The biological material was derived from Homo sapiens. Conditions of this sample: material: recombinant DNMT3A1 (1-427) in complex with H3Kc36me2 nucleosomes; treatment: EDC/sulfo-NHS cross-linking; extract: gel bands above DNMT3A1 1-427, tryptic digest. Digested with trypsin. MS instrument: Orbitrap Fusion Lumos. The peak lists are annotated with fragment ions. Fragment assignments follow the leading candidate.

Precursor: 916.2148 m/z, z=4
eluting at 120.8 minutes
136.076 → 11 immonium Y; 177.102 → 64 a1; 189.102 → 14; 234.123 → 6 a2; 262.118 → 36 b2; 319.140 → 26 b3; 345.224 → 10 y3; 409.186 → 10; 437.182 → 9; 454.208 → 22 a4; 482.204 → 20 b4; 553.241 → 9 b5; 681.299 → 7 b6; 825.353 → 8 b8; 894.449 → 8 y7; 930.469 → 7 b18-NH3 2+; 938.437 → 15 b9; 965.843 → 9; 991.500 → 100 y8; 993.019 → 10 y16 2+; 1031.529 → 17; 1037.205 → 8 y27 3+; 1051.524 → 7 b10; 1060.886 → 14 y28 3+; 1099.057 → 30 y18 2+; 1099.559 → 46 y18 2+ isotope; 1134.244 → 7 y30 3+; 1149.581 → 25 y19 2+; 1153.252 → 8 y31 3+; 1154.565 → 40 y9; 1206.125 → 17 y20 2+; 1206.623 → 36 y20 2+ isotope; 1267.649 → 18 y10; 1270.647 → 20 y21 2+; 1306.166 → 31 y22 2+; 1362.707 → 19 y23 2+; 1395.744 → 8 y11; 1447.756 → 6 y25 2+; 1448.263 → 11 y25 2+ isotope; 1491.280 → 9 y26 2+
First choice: [Carbamidomethyl]-FGGYAQSGLLAEITPDKAFQDKLYPFTWDAVR
ID confidence: 85%
Also possible: none of these (15%)
PTMs: carbamidomethylation on the N-terminus | Calculated monoisotopic mass: 3660.8253 Da | Cleavages seen: 21 of 31 | Protein: Maltose/maltodextrin-binding periplasmic protein (malE, P0AEX9) | Position in protein: 93-124 | Species: Escherichia coli | Measured neutral mass: 3660.830 Da